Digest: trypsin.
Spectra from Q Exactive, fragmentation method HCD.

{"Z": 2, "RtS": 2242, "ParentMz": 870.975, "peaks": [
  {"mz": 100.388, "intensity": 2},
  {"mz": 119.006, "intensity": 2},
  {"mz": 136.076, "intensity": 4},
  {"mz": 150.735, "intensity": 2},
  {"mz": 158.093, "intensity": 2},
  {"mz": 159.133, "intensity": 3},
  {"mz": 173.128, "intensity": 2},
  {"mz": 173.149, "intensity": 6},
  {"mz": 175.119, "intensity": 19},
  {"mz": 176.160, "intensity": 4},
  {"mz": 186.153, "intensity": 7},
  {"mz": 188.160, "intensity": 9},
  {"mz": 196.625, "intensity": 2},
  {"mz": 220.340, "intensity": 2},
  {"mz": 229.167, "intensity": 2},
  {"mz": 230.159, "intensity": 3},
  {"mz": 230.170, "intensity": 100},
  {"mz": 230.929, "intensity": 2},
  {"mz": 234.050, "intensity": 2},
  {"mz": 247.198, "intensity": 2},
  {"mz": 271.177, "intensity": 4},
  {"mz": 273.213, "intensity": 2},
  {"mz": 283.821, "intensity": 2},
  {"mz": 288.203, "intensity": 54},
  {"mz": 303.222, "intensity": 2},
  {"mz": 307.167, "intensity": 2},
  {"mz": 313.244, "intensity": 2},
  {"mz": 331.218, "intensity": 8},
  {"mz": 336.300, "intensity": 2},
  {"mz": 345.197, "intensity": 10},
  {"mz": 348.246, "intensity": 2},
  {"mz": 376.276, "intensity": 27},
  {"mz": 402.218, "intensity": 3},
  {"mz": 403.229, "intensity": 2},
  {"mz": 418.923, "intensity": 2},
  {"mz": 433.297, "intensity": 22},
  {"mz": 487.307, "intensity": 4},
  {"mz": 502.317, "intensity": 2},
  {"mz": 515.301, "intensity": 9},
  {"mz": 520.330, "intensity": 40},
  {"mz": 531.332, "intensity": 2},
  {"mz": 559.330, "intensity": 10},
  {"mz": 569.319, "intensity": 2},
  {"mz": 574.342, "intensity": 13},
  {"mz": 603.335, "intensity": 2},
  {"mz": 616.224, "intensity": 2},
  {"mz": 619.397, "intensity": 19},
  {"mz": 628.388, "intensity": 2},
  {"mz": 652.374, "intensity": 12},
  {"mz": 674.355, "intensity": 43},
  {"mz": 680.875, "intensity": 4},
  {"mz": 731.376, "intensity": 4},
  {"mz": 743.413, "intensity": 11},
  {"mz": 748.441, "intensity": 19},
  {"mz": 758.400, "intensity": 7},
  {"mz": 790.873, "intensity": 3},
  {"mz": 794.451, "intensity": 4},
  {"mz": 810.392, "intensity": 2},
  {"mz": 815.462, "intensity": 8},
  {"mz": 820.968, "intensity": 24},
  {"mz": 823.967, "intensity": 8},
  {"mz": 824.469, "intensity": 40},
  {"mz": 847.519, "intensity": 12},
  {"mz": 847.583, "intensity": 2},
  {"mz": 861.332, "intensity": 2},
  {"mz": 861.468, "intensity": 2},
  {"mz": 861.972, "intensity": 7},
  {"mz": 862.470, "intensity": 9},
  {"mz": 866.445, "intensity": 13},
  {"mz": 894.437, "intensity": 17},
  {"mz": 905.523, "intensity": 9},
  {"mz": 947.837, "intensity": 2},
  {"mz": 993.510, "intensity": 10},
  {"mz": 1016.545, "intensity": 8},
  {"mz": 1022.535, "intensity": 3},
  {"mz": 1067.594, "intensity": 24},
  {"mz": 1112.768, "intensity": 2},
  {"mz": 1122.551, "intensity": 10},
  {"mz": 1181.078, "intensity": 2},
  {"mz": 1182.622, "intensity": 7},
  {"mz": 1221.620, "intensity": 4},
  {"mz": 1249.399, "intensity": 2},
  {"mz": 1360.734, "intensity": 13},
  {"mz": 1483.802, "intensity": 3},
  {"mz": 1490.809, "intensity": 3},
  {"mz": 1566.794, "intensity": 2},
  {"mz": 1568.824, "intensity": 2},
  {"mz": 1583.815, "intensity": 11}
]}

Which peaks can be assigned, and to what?
136.076 [Y immonium] | 230.170 [cleaved tag] | 303.222 [a1] | 331.218 [b1] | 376.276 [y1] | 433.297 [y2] | 502.317 [y3-H2O] | 520.330 [y3] | 531.332 [a2] | 559.330 [b2] | 619.397 [y4] | 674.355 [b3] | 731.376 [b4] | 748.441 [y5] | 861.972 [precursor-H2O++] | 862.470 [precursor-H2O++ isotope] | 866.445 [a5] | 894.437 [b5] | 993.510 [b6] | 1067.594 [y8] | 1122.551 [b7] | 1182.622 [y9] | 1221.620 [b8]

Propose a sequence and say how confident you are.
[+229.1629]-TK[+100.0160]DGYVEVSGK[+229.1629] [90%]

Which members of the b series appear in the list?
b1, b2, b3, b4, b5, b6, b7 and b8.

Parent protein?
Heat shock protein beta-8 (Hspb8, Q9JK92), residues 114 to 124.

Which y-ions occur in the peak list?
y1, y2, y3, y4, y5, y8 and y9.